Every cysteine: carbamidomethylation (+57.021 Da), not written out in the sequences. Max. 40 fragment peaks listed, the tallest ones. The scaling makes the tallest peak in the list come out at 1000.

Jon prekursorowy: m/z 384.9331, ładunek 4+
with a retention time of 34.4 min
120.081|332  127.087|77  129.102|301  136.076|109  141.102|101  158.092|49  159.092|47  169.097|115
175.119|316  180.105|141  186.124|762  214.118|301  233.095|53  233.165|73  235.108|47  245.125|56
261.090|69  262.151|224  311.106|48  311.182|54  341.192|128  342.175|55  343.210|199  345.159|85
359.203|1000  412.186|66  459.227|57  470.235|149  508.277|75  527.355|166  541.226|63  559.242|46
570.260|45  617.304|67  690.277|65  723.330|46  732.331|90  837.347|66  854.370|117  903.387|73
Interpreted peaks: 175.119 = y1 +R; 262.151 = y2 +S; 359.203 = y3 +P; 180.105 = y3++; 214.118 = b2 +NV; 345.159 = b3 +M; 903.387 = b8; 158.092 = y1-NH3; 245.125 = y2-NH3; 341.192 = y3-H2O; 342.175 = y3-NH3; 470.235 = y4-NH3; 617.304 = y5-NH3; 732.331 = y6-NH3; 459.227 = y8-NH3++; 186.124 = a2; 233.095 = internal ME-CO; 261.090 = internal ME; 120.081 = imm. F
Matches:
1. NVMEEGKDFQPSR - confident
PTMs: none
Chemical formula: C64H101N19O23S
Error: -0.4 ppm
Protein: Coatomer subunit beta' (COPB2, P35606)
Location: 834-846
Measured neutral mass: 1535.703 Da

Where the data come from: Species of origin: Homo sapiens. Protease used: trypsin. Fragmentation mode: HCD.